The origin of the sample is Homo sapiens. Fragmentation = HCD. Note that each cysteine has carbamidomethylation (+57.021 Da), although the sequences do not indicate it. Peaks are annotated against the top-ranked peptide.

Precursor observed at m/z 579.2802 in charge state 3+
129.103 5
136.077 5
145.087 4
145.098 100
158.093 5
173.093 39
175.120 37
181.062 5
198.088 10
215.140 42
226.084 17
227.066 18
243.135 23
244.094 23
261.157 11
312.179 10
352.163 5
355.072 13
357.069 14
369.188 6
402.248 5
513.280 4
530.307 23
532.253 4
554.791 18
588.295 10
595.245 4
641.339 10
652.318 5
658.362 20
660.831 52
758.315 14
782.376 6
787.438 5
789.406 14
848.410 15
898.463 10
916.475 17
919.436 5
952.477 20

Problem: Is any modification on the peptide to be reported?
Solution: No modifications to list.

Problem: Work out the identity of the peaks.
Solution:
175.120 y(1)
402.248 y(3)
530.307 y(4)
658.362 y(5)
789.406 y(6)
952.477 y(7)
554.791 y(8) 2+
660.831 y(10) 2+
782.376 y(12) 2+
173.093 b(2)
158.093 y(1)-NH3
513.280 y(4)-NH3
641.339 y(5)-NH3
652.318 y(10)-NH3 2+
145.098 a(2)
244.094 int. QD
369.188 int. PDR
532.253 int. PDRY
136.077 imm(Y)

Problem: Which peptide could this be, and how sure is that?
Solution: {"TAQDPDRYMQQNIR": "99%"}

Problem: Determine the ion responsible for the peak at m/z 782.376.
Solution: The annotation at m/z 782.376 is y(12) 2+, which stands for the last 12 residues (QDPDRYMQQNIR), charge 2+.

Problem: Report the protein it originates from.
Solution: Cadherin-2 (CDH2, P19022), residues 520 to 533.

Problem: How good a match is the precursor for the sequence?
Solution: The m/z should be 579.2775 in theory, so the error is +4.6 ppm.

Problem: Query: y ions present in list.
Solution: y1, y3, y4, y5, y6, y7, y8, y10 and y12.